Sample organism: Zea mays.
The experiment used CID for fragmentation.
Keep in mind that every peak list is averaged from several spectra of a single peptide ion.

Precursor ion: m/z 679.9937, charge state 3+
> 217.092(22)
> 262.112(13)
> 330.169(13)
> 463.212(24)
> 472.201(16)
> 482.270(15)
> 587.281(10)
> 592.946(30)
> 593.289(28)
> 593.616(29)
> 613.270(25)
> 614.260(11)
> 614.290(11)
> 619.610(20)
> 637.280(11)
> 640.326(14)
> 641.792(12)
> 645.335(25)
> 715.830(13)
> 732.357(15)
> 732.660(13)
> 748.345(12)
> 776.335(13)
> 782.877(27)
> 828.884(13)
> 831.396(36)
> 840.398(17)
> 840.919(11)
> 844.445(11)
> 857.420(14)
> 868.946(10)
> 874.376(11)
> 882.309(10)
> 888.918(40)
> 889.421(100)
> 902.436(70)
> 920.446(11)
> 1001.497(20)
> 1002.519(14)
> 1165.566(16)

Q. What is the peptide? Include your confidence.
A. FNPDTGELYVADAYHGLR [99%]

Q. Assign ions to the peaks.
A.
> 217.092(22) ?
> 262.112(13) b2
> 330.169(13) ?
> 463.212(24) int GELY
> 472.201(16) ?
> 482.270(15) y4
> 587.281(10) ?
> 592.946(30) y16^3+
> 593.289(28) y16^3+ M+1
> 593.616(29) y16^3+ M+2
> 613.270(25) int PDTGEL
> 614.260(11) b6-18
> 614.290(11) ?
> 619.610(20) ?
> 637.280(11) ?
> 640.326(14) ?
> 641.792(12) ?
> 645.335(25) y5
> 715.830(13) ?
> 732.357(15) y13^2+
> 732.660(13) ?
> 748.345(12) ?
> 776.335(13) ?
> 782.877(27) y14^2+
> 828.884(13) ?
> 831.396(36) y7
> 840.398(17) y15^2+
> 840.919(11) ?
> 844.445(11) ?
> 857.420(14) ?
> 868.946(10) ?
> 874.376(11) b8
> 882.309(10) ?
> 888.918(40) y16^2+
> 889.421(100) ?
> 902.436(70) y8
> 920.446(11) ?
> 1001.497(20) y9
> 1002.519(14) ?
> 1165.566(16) ?